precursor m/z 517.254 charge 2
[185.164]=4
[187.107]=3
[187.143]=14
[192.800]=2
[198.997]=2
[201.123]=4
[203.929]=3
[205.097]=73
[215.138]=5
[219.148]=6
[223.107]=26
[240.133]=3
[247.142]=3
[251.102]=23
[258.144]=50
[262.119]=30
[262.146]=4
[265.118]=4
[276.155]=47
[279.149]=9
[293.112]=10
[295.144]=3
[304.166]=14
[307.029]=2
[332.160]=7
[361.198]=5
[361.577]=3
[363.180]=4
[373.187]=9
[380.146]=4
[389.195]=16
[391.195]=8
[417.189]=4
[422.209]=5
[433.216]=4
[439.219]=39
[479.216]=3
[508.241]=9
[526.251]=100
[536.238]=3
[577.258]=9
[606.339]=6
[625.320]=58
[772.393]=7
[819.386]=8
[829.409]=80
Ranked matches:
1) GFGFVSYEK | 0.99
Share of listed intensity explained: 81%
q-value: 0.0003
From protein: Polyadenylate-binding protein 4 (PABPC4, Q13310)
Organism: Homo sapiens
Stretches of unproven order: G1-F2, E8-K9
Annotation:
- internal VS, 187.107
- b2, 205.097
- internal FV-CO, 219.148
- internal SY-CO, 223.107
- internal FV, 247.142
- internal SY, 251.102
- y2-H2O, 258.144
- b3, 262.119
- internal YE-CO, 265.118
- y2, 276.155
- internal YE, 293.112
- internal GFV, 304.166
- internal SYE, 380.146
- internal GFVS, 391.195
- y3, 439.219
- internal VSYE, 479.216
- y4-H2O, 508.241
- y4, 526.251
- y5, 625.320
- y6, 772.393
- y7, 829.409

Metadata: Sample source (organism): Homo sapiens. Conditions of this sample: strain: SupT1; material: virion RNA interactome capture eluate (oligo(dT) capture of purified viral particles). Proteins were proteolysed with trypsin. The spectra were recorded on Q Exactive. The peak lists were processed by MaxQuant, which moves fragments of known charge to their 1+ m/z.